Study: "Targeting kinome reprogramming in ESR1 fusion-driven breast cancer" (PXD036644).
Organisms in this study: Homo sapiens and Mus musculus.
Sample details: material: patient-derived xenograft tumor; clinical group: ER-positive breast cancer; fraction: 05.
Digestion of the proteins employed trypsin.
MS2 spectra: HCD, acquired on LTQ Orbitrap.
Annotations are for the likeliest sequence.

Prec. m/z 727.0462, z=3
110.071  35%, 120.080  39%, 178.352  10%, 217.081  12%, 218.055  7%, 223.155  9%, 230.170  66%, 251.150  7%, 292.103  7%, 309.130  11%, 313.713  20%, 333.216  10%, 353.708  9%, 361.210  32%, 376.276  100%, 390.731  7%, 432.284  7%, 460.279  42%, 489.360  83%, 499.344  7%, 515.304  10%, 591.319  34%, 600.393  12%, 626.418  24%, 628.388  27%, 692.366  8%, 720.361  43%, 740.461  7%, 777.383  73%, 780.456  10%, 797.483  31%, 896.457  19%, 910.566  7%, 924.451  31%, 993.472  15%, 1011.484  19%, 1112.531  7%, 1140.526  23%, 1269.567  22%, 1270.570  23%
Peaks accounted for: 376.28 y1 +K[+229.1629] | 489.36 y2 +L | 626.42 y3 +H | 313.71 y3(2+) | 740.46 y4 +N | 797.48 y5 +G | 910.57 y6 +I | 361.21 b1 +[+229.1629]-M | 460.28 b2 +V | 591.32 b3 +M | 720.36 b4 +E | 777.38 b5 +G | 924.45 b6 +F | 1011.48 b7 +S | 1140.53 b8 +E | 1269.57 b9 +E | 780.46 y5-NH3 | 390.73 y5-NH3(2+) | 993.47 b7-H2O | 333.22 a1 | 432.28 a2 | 692.37 a4 | 896.46 a6 | 1112.53 a8 | 217.08 int. SE | 223.16 int. HL-CO | 251.15 int. HL | 309.13 int. GNH | 110.07 imm(H) | 120.08 imm(F) | 230.17 whole tag | 1270.57 b9+i
Top hit: [+229.1629]-MVMEGFSEEIGNHLK[+229.1629] [0.99]
Chemical formula: C90[13C]8H157N21[15N]2O28S2; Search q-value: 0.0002; Measured neutral mass: 2178.117 Da; Order taken from the database: none